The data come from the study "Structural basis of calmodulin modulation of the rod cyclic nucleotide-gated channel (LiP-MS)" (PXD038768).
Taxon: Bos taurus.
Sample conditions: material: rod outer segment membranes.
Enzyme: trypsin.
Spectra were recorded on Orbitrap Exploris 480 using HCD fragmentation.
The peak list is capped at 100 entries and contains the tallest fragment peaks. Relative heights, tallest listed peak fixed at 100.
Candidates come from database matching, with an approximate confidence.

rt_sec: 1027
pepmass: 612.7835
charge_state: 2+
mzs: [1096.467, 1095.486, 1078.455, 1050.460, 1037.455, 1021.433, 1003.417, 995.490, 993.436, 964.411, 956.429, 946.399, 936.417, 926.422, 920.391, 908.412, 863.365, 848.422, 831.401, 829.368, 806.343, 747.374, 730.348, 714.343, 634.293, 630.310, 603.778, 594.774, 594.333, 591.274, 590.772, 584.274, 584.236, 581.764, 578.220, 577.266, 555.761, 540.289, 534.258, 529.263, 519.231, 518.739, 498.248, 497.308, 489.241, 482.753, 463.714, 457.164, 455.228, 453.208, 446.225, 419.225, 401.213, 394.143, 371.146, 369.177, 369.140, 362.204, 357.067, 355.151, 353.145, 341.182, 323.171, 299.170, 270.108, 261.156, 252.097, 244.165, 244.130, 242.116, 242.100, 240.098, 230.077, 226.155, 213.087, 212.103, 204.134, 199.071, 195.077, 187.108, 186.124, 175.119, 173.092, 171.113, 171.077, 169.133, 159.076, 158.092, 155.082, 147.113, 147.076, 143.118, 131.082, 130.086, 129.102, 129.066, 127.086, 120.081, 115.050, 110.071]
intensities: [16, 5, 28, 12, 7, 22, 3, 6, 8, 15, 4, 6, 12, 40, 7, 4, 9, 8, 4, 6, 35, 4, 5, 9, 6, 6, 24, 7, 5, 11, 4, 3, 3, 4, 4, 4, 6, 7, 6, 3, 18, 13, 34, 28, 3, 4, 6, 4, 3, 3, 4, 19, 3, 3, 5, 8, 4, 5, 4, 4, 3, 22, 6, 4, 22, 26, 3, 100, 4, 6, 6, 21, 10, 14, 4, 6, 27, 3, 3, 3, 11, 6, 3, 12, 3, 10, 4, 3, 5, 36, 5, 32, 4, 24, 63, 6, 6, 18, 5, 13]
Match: GGDFTRGDGTGGK
Est. probability: 0.99
Could also be: none found
Elemental formula: C49H77N17O20
Calculated monoisotopic mass: 1223.5531 Da
Precursor mass error: -0.5 ppm
Explained intensity: 47%
Backbone bonds with an ion: 11 of 12
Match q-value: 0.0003
Taxon: Bos taurus
Precursor neutral mass: 1223.552 Da
Peptide ends: one end was not made by the enzyme
Residues the ladder does not order: G7-D8
Annotated peaks:
ion	m/z
y1-H2O	129.102
y1	147.113
b8	806.343
y10²⁺	498.248
b12	1078.455
y2	204.134
y3	261.156
parent-H2O²⁺	603.778
y1-NH3	130.086
b11	1021.433
y5	419.225
imm. F	120.081
b10	964.411
a12	1050.460
a10	936.417
y2-H2O	186.124
y7	591.274
b3	230.077
b9	863.365
a11	993.436
y9	848.422
y11²⁺	555.761
b10-H2O	946.399
b6	634.293
y10	995.490
b2	115.050
y4	362.204
y8-NH3	730.348
y9-NH3	831.401
y8	747.374
y3-NH3	244.130
y5-H2O	401.213
y10-H2O²⁺	489.241
y2-NH3	187.108
y12²⁺	584.274
b11-H2O	1003.417